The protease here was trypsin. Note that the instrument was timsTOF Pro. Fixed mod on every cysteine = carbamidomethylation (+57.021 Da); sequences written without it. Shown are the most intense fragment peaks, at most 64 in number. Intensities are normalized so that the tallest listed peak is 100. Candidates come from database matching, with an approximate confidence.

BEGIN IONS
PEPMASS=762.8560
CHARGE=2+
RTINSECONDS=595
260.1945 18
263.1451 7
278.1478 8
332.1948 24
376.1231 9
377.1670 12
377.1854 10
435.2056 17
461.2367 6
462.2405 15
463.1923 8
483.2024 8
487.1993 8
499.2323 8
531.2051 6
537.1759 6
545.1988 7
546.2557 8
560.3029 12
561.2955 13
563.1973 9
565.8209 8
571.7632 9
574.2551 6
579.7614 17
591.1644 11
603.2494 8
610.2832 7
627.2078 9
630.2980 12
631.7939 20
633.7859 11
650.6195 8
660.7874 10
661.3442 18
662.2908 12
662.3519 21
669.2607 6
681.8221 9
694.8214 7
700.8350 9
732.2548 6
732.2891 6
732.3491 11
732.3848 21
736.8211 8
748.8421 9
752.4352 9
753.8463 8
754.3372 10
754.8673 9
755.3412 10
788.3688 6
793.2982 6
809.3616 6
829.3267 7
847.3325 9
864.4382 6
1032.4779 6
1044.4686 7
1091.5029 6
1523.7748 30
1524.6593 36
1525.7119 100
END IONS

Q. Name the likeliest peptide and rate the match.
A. YVNGNNMATVENAK
Match confidence: confident
Alternative assignments: none

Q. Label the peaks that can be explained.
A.
- y_3, 332.19
- y_7, 732.38
- y_12(2+), 631.79
- y_6, 661.34
- b_6, 662.29
- y_5, 560.30
- b_3, 377.19
- p-17(2+), 754.34
- b_8-17, 847.33
- y_10(2+), 546.26
- p-18(2+), 753.85
- y_4, 461.24
- y_10, 1091.50

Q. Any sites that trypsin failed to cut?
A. No, none.

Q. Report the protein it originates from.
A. Target of rapamycin complex 2 subunit TSC11 (TSC11, P40061), residues 1131 to 1144.

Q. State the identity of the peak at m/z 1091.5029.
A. The ion observed at m/z 1091.5029 is y_10. It represents the last 10 residues (NNMATVENAK), charge 1+.